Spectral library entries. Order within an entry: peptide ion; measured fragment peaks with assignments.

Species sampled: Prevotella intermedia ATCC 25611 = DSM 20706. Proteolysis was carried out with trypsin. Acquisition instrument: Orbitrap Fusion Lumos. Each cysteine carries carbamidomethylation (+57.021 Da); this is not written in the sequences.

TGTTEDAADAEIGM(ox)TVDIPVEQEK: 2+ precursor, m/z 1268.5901
175.119 4
178.247 3
185.092 2
197.128 2 internal PV
228.134 3
231.098 2 internal TE
240.097 2 internal EQ-H2O
242.114 2 b3-H2O
244.092 7
258.109 3 internal EQ
315.165 2
316.114 2 internal EDA
325.150 5
326.171 3 internal DIP
327.130 2
328.185 2 internal VDI
343.161 13 b4-H2O
346.124 2 internal TED
357.177 3 internal VEQ
377.193 4
386.204 5 y3-H2O
387.188 5 y3-NH3
404.214 8 y3
411.224 2
414.198 4
428.251 5
438.235 2
442.230 3
454.230 7 internal PVEQ
456.246 9
472.203 3 b5-H2O
476.261 2
513.268 3
515.246 6 y4-H2O
527.281 2
527.321 2
533.257 12 y4
555.315 4
569.220 3
577.308 5
583.272 7 internal PVEQE
587.230 4 b6-H2O
596.304 2
605.242 4 b6
632.323 2 y5
633.292 3
640.257 5
642.309 2
658.268 7 b7-H2O
676.280 3 b7
706.352 2
709.387 3
711.298 2
711.367 4 y6-H2O
712.357 4 y6-NH3
729.307 6 b8-H2O
729.378 100 y6
747.317 3 b8
773.381 3
793.383 5
826.324 3
842.462 18 y7
844.334 4 b9-H2O
862.342 6 b9
872.451 2
897.358 3
915.370 5 b10-H2O
933.378 3 b10
957.488 12 y8
1001.471 3
1018.495 45
1026.404 3
1044.410 5 b11-H2O
1056.560 5 y9
1062.422 7 b11
1128.543 3
1129.535 4
1146.553 15
1157.606 6 y10
1175.508 2 b12
1246.628 3
1297.662 12 y12-CH4SO
1302.643 26
1361.660 12 y12
1410.746 4 y13-CH4SO
1417.669 9
1474.746 6 y13
1488.707 13
1539.781 3 y14-CH4SO
1559.741 8
1603.788 4 y14
1610.824 3 y15-CH4SO
1628.763 2
1646.777 15
1674.827 3 y15
1725.843 3
1789.844 2 y16
1809.838 8
1910.882 7
1981.923 8
Estimated probability: 90%

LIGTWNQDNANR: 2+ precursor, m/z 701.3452
97.360 2
100.368 2
101.071 4 imm Q
104.052 3
110.071 35
111.443 3
120.081 4
129.066 3
129.102 42
130.086 12
136.076 14
138.066 5
142.529 3
147.113 31
159.076 13
159.091 17 imm W
169.853 3
175.119 19 y1
178.134 12
178.246 7
183.149 13
187.071 16
189.424 4
192.022 3
192.428 3
197.304 4
199.180 69 a2
204.134 5
206.129 5
211.143 6
215.139 5
223.155 75
226.119 5
227.175 19 b2
234.124 4
240.098 5
242.186 7
249.160 11
249.221 5
251.150 75
257.161 4
259.093 12
260.138 4
260.196 9
262.139 8
277.154 6
280.461 4
288.203 6
289.161 5 y2
301.131 5
327.146 4
342.810 4
360.197 4 y3
375.225 5
387.272 6
396.205 5
472.242 4
474.242 21 y4
489.266 8
500.718 6 y8-NH3++
571.843 5
580.254 5
589.270 22 y5
668.370 4
668.851 13
673.388 5
683.825 6
691.877 11
692.871 6
717.328 18 y6
737.999 5
739.373 6
772.460 7
798.434 7
814.348 7 y7-NH3
826.389 8
831.370 56 y7
833.454 6
868.968 13
901.499 18
917.482 6
917.975 11
923.004 6
926.483 70
971.724 5
983.526 8
1012.412 5
1017.449 45 y8
1061.491 5
1118.493 9 y9
1157.507 11 y10-H2O
1175.519 100 y10
Estimated probability: 99%